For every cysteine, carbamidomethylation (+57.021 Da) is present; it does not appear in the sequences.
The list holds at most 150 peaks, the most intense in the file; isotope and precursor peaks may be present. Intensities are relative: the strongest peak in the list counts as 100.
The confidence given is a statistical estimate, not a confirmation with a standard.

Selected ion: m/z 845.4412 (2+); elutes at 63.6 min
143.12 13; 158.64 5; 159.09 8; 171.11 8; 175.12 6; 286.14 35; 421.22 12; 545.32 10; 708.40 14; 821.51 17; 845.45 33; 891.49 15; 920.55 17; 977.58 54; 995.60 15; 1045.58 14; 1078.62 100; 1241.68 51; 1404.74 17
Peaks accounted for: y6 (708.40), y8 (920.55), y9 (977.58), y10 (1078.62), y11 (1241.68), y12 (1404.74), b2 (171.11), b3 (286.14), a2 (143.12)
Best match: GLDYYTGVIYEGVLK
Est. probability: 0.99
Modified residues: none
Chemical formula: C80H120N16O24
Share of listed intensity explained: 70%
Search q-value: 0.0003
Protein match: histidine--tRNA ligase (HisRS, Q8IQX8)
Position in protein: 372-386
Measured neutral mass: 1688.868 Da
Order not shown by the fragments: G1-L2, V8-I9, Y10-K15

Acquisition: Organism: Drosophila melanogaster. S2 nuclear extract immunoprecipitated with antibody-coupled protein A Sepharose, SDS elution, TCA precipitation, SDC reduction/alkylation, trypsin digestion, SDB-RPS StageTip cleanup; nanoLC C18 reverse phase, Orbitrap Fusion Lumos, DDA with HCD. Proteolytic enzyme: trypsin. The spectra were recorded on Orbitrap Fusion Lumos.